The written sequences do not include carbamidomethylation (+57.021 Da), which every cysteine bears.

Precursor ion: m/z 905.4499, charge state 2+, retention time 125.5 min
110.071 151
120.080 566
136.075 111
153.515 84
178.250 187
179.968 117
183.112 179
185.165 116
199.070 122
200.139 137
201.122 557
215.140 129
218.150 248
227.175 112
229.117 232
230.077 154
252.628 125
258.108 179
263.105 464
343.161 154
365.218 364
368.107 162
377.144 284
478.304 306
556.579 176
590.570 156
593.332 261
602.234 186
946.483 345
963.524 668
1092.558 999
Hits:
* EVFDNLEQEIDLFAK: 99%
Modified residues: none
Molecular formula: C82H124N18O28
Monoisotopic mass: 1808.8832 Da
Precursor error: +1.1 ppm
Bond coverage: 7 of 14
Observed mass: 1808.885 Da
Residues whose order the peaks leave open: E1-V2, F3-L6, Q8-I10, A14-K15
What each peak is:
218.15 → y2+
365.22 → y3+
478.30 → y4+
593.33 → y5+
963.52 → y8+
1092.56 → y9+
229.12 → b2+
200.14 → y2-H2O+
946.48 → y8-NH3+
201.12 → a2+
230.08 → internal-DN
258.11 → internal-EQ
263.11 → internal-FD
343.16 → internal-DNL
377.14 → internal-FDN
120.08 → F immonium

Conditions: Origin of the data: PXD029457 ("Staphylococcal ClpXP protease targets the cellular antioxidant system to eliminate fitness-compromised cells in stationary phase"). organism=Staphylococcus aureus. The study asks how Staphylococcus aureus maintains population fitness in stationary phase after growth with excess glucose, proposing that acetate-induced protein damage triggers ClpXP-dependent cell death by degrading antioxidant capacity. Proteomes of a clpP mutant and wild type were compared in stationary phase, with three biological replicates per group. Protein digestion was performed with trypsin. Source instrument: Orbitrap Fusion Lumos.